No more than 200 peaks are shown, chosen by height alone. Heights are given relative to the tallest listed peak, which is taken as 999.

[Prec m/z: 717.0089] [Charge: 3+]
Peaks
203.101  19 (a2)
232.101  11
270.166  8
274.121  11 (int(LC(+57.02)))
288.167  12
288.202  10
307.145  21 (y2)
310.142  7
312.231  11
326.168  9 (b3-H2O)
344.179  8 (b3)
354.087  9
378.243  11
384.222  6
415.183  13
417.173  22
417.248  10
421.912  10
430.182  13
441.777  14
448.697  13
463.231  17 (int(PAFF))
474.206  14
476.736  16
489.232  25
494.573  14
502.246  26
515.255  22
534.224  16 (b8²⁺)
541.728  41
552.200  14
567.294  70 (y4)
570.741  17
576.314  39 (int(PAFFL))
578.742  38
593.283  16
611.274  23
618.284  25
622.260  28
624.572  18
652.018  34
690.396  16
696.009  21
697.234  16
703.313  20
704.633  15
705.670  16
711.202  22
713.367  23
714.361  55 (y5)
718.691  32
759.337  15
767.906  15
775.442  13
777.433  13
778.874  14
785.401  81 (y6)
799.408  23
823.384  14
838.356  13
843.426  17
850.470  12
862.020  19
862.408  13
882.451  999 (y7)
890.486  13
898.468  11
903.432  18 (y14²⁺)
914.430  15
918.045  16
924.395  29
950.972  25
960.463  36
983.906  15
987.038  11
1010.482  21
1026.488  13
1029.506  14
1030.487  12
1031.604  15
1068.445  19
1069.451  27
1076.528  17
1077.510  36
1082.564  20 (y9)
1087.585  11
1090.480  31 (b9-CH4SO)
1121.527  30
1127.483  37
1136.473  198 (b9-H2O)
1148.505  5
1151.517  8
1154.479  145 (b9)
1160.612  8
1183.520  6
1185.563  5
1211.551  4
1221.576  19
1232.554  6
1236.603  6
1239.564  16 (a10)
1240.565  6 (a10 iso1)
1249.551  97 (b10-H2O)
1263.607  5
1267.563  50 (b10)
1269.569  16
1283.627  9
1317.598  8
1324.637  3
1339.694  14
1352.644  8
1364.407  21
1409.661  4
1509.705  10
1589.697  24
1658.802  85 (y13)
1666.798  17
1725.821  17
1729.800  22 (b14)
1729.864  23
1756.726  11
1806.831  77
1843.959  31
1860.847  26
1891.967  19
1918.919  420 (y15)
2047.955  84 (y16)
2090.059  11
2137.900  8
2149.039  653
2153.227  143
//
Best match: TELM(+15.99)FEHYSIPAFFLC(+57.02)K
How sure: almost certain, 99%
Other candidates: nothing close
PTMs: oxidation on M4 and carbamidomethylation on C16 | Intensity explained: 50% | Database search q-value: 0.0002 | Protein: Actin-like protein 6A (Actl6a, Q9Z2N8) | Protein positions: 137-153 | Cleavage: one end was not made by the enzyme | Stretches of unproven order: F5-Y8, C16-K17

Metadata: The sample comes from Mus musculus. Proteolysis was carried out with trypsin. Spectra from timsTOF Pro. Processing: isotope clusters collapsed and converted to charge 1; other peaks left as measured.